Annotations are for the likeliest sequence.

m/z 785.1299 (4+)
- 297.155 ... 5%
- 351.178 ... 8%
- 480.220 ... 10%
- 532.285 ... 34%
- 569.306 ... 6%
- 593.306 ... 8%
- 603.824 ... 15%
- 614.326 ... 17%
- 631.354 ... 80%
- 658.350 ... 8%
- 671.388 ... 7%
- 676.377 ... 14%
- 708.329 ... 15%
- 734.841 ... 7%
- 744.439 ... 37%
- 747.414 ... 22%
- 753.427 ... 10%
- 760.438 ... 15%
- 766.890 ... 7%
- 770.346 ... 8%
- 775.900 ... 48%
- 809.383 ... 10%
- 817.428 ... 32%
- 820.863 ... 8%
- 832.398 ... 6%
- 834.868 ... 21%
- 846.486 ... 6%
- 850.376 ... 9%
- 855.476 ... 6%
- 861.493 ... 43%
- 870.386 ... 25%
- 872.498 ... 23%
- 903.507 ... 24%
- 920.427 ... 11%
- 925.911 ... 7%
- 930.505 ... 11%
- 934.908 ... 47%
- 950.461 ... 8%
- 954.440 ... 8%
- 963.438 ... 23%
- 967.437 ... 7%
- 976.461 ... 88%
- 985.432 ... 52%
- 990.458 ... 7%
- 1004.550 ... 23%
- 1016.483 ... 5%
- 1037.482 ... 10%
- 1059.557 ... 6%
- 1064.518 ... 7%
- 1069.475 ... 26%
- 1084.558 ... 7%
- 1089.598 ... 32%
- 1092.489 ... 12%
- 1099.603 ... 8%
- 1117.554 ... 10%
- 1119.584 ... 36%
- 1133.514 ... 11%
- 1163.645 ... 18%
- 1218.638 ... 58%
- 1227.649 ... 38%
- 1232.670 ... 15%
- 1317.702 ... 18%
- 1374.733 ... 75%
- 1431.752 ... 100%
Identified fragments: 532.285: y5; 631.354: y6; 744.439: y7; 872.498: y8; 1016.483: b9; 734.841: b12 2+; 770.346: b13 2+; 834.868: b14 2+; 870.386: b15 2+; 934.908: b16 2+; 985.432: b17 2+; 1069.475: b19 2+; 1133.514: b20 2+; 614.326: y6-NH3; 855.476: y8-NH3; 925.911: b16-H2O 2+; 297.155: int(PAQ)
Putative peptide: DLTTAETFHWEHAEAETPAQQIVSVNGR
Assignment confidence: probable
Molecular formula: C136H205N39O47 | Calculated mass: 3136.4850 Da | Protein match: Cytochrome c oxidase subunit 2 (BN1205_067650, A0A0F7V207) | Protein positions: 173-200 | Protein's organism: Toxoplasma gondii | Observed mass: 3136.490 Da | Order not shown by the fragments: D1-H9, W10-H12, P18-A19, S24-R28

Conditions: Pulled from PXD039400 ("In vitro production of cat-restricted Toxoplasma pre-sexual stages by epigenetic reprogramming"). Organisms in this study: Homo sapiens and Toxoplasma gondii RH. Sample details: strain: RH AP2XII-1 mAID / AP2XI-2 mAID; material: infected human foreskin fibroblast cells; genotype: AP2XII-1 and AP2XI-2 conditional double knockdown (auxin-inducible degron); treatment: indole-3-acetic acid (AP2 depletion); time: 48 h; medium: DMEM with 10% fetal bovine serum. Enzyme: trypsin. Tandem mass spectra were obtained on Q Exactive HF.